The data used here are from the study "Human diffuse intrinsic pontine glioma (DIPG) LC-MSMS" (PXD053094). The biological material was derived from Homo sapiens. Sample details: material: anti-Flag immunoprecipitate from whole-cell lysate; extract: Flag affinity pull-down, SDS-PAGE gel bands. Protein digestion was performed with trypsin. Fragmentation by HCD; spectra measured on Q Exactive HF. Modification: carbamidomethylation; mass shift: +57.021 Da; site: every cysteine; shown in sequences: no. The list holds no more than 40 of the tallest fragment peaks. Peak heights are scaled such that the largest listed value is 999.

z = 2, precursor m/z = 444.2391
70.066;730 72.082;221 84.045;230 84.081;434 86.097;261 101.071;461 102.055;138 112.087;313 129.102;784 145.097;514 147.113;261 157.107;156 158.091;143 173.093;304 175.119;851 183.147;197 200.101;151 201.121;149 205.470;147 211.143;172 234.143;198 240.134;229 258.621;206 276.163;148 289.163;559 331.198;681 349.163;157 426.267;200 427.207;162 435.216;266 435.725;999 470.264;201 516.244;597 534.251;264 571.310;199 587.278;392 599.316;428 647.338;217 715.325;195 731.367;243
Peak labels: 175.12 y(1) +R; 289.16 y(2) +N; 731.37 y(6); 599.32 b(5); 157.11 y(1)-H2O; 158.09 y(1)-NH3; 435.73 p-NH3²⁺; 84.05 immonium E-H2O; 86.10 immonium L/I; 102.06 immonium E; 112.09 immonium R-NH3
Peptide: RALEENR
Confidence in the match: 99%
PTMs: none
Molecular formula: C35H62N14O13
Calculated monoisotopic mass: 886.4621 Da
Mass error: +1.8 ppm
Bond coverage: 3 of 6
Measured neutral mass: 886.464 Da